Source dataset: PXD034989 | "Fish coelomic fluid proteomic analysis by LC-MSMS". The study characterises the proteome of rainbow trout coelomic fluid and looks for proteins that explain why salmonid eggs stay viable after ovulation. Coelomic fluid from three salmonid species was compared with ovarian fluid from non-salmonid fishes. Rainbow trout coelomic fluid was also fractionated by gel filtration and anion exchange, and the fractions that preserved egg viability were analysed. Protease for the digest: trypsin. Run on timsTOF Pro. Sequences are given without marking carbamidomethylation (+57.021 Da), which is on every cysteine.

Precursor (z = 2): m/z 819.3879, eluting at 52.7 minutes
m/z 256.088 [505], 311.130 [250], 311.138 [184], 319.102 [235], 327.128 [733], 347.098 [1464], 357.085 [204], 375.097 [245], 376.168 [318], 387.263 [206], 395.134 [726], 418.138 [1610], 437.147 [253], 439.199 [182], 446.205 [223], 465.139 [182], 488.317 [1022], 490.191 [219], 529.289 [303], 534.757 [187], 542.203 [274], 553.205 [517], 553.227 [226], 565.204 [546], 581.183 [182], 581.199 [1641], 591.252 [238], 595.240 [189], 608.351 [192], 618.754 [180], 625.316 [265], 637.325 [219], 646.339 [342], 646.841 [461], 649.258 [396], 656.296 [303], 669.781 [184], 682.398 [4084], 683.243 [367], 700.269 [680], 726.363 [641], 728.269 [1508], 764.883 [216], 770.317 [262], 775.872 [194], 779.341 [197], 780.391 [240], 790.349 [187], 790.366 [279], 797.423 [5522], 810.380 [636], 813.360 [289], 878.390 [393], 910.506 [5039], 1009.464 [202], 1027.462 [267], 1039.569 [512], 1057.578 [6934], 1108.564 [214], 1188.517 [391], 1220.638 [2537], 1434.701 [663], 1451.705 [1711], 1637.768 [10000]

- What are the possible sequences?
  ADCAYFIDGHTVLR
Estimated confidence: confident, 99%

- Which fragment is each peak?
  1637.768 parent
1057.578 y9
797.423 y7
910.506 y8
682.398 y6
1220.638 y10
1451.705 y12
581.199 b5
418.138 b4
728.269 b6
347.098 b3
488.317 y4
395.134 int(CAY)
700.269 a6
726.363 y12^2
810.380 parent-18^2
553.205 a5
1039.569 y9-18
646.841 y11^2 M+1
646.339 y11^2
529.289 y9^2
542.203 int(CAYF)
780.391 y7-17
319.102 a3
608.351 y5-17
311.138 int(YF)

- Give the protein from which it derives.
  Angiotensinogen (LOC113057014, A0A6P6L5F8, Carassius auratus), residues 147 to 160 (not unique: other genes encoding it, 9).

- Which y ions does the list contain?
  y4, y6, y7, y8, y9, y10, y11 and y12.